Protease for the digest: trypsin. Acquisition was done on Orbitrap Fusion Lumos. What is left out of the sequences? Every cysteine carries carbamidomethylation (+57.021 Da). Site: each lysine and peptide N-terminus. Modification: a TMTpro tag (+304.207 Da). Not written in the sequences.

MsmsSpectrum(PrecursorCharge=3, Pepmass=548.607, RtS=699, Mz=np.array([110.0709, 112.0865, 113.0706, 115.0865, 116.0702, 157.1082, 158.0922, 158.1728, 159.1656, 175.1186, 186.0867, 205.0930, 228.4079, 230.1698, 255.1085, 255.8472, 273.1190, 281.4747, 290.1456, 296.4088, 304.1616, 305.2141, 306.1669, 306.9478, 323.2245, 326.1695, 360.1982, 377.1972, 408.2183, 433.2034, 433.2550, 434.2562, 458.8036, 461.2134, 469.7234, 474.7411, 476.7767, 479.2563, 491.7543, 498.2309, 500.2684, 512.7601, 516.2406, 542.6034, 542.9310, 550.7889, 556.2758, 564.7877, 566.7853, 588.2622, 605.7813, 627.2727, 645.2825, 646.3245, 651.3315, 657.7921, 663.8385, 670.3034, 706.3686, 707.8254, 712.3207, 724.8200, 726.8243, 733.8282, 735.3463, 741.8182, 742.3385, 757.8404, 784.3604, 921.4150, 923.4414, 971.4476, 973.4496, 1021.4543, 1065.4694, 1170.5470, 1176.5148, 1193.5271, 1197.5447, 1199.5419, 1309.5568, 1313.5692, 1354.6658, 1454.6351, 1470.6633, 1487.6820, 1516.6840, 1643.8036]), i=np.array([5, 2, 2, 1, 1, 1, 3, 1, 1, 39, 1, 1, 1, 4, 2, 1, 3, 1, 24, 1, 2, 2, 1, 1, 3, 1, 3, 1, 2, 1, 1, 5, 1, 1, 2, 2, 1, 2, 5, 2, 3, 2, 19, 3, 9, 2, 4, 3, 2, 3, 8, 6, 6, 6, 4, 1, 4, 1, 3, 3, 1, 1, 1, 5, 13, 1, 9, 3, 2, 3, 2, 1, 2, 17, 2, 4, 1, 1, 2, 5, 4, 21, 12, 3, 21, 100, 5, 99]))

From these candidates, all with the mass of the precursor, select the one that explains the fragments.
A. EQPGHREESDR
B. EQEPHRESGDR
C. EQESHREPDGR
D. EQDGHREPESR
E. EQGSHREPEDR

E, EQGSHREPEDR.

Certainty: firm, 99%
What each peak is:
| m/z | ion |
|---|---|
| 175.12 | y1 |
| 290.15 | y2 |
| 516.24 | y4 |
| 645.28 | y5 |
| 469.72 | y7(2+) |
| 605.78 | y10(2+) |
| 434.26 | b1 |
| 706.37 | b4 |
| 500.27 | b6(2+) |
| 564.79 | b7(2+) |
| 1354.67 | b9 |
| 735.35 | b10(2+) |
| 157.11 | y1-H2O |
| 158.09 | y1-NH3 |
| 273.12 | y2-NH3 |
| 498.23 | y4-H2O |
| 627.27 | y5-H2O |
| 784.36 | y6-NH3 |
| 921.42 | y7-NH3 |
| 461.21 | y7-NH3(2+) |
| 1065.47 | y9-NH3 |
| 1193.53 | y10-NH3 |
| 491.75 | b6-NH3(2+) |
| 556.28 | b7-NH3(2+) |
| 542.60 | precursor-H2O(3+) |
| 542.93 | precursor-NH3(3+) |
| 1643.80 | precursor |
| 110.07 | imm. H |
| 112.09 | imm. R-NH3 |
| 305.21 | tag ion |